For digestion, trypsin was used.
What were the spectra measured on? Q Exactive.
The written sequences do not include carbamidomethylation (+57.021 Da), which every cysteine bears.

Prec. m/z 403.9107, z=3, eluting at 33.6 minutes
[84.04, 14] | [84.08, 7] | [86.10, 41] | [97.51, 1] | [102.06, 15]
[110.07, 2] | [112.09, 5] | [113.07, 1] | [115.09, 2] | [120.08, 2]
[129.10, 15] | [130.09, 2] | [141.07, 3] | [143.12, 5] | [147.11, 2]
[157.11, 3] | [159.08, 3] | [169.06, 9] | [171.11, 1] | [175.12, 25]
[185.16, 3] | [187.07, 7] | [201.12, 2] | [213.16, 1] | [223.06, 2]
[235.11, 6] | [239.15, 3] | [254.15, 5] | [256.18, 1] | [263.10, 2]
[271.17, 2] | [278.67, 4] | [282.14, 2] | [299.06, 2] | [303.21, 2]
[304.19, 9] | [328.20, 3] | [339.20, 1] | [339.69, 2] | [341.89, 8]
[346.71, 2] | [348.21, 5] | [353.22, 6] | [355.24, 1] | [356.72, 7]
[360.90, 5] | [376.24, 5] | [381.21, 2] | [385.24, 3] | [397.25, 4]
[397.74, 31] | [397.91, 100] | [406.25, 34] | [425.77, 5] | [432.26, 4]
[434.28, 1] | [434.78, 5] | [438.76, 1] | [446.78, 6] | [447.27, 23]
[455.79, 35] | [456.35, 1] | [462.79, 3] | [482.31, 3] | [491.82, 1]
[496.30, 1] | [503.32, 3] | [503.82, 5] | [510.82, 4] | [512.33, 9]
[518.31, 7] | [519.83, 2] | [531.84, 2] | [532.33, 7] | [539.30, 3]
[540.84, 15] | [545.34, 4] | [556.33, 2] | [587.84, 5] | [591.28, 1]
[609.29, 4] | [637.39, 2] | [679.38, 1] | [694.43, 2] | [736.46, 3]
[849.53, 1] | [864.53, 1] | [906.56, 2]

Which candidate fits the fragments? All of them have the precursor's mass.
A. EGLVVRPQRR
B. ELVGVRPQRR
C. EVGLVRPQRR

A, namely EGLVVRPQRR. A count of matched b and y ions gives 10 for A, 7 for B and 8 for C.

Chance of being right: 0.99
Fragment matches:
84.04  E-H2O immonium
86.10  L/I immonium
102.06  a1
112.09  R-NH3 immonium
143.12  int(GL-CO)
157.11  y1-H2O
159.08  a2
169.06  b2-H2O
171.11  int(GL)
175.12  y1
185.16  int(LV-CO)
187.07  b2
213.16  int(LV)
256.18  int(VR)
278.67  y4 2+
282.14  b3-H2O
304.19  y7 3+
341.89  y8 3+
348.21  y5-NH3 2+
355.24  int(VVR)
356.72  y5 2+
360.90  y9 3+
381.21  b4-H2O
397.74  y6-NH3 2+
397.91  precursor-H2O 3+
406.25  y6 2+
447.27  y7-NH3 2+
455.79  y7 2+
503.82  y8-NH3 2+
512.33  y8 2+
518.31  b9 2+
532.33  y9-NH3 2+
539.30  y4-NH3
540.84  y9 2+
556.33  y4